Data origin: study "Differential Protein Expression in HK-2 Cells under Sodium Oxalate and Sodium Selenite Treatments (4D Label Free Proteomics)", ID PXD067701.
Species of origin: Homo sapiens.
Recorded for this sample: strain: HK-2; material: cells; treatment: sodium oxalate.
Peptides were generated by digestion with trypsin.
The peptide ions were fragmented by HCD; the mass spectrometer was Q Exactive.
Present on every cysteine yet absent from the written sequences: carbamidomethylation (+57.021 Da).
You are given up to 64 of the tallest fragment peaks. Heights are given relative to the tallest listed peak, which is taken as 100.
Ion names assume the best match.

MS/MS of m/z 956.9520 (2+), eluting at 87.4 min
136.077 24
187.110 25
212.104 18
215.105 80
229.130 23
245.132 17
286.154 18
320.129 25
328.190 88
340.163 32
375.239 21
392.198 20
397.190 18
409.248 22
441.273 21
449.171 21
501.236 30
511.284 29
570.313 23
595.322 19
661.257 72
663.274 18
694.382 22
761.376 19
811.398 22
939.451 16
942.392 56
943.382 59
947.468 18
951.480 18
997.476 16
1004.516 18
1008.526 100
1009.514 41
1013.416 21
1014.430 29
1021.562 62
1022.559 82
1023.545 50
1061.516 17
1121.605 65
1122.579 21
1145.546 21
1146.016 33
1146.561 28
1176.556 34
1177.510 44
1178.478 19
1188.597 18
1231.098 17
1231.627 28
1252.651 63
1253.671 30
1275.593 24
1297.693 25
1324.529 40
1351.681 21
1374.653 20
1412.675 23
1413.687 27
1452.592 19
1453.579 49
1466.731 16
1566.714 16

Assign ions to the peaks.
y9 1008.526, b6 661.257, y10 1121.605, y11 1252.651, Imm-Y 136.077, y6 694.382, y12 1351.681, y3 375.239, y5 595.322, y8 951.480, y13 1466.731

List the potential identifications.
ADEMDVMLGQEVGYSIR [0.99]

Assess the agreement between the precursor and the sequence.
Theory gives m/z 956.9426; the error is then +9.8 ppm.

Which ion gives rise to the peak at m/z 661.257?
At m/z 661.257: b6, corresponding to the first 6 residues (ADEMDV), charge 1+.

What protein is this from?
ATP-dependent RNA helicase DHX15 (DHX15, O43143), residues 206 to 222.